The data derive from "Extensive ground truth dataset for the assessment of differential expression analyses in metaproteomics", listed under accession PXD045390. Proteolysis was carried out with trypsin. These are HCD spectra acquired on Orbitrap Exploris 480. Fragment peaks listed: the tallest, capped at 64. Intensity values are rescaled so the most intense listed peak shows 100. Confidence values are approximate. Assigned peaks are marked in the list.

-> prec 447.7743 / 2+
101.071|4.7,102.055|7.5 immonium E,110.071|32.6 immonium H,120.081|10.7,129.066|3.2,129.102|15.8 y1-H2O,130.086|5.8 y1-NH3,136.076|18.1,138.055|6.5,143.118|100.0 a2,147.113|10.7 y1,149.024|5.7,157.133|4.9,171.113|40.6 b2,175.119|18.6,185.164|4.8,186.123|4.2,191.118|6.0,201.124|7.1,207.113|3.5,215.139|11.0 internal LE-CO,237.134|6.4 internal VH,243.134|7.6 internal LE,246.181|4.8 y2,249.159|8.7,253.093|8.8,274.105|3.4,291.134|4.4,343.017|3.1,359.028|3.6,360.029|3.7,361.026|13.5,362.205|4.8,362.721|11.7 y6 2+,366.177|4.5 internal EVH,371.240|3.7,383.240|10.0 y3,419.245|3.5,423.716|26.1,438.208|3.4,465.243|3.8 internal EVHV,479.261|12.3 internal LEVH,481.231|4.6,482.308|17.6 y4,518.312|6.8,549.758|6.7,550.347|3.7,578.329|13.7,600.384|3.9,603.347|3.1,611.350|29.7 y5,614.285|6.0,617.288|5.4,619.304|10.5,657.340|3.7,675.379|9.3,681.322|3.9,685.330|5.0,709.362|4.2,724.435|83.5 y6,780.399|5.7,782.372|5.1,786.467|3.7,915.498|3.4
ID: AVLEVHVK
Confidence: very high, 99%
Molecular formula: C41H71N11O11
Calculated mass: 893.5335 Da
Precursor error: +0.7 ppm
Matched intensity: 58%
Backbone bonds with an ion: 6 of 7
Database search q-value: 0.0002
Probably mixed in: VEQAEWTKPVR, charge 3, m/z 448.24; its peaks: y1 = 175.12; y3 = 371.24; y5 = 600.38; y6 = 786.47; y7 = 915.50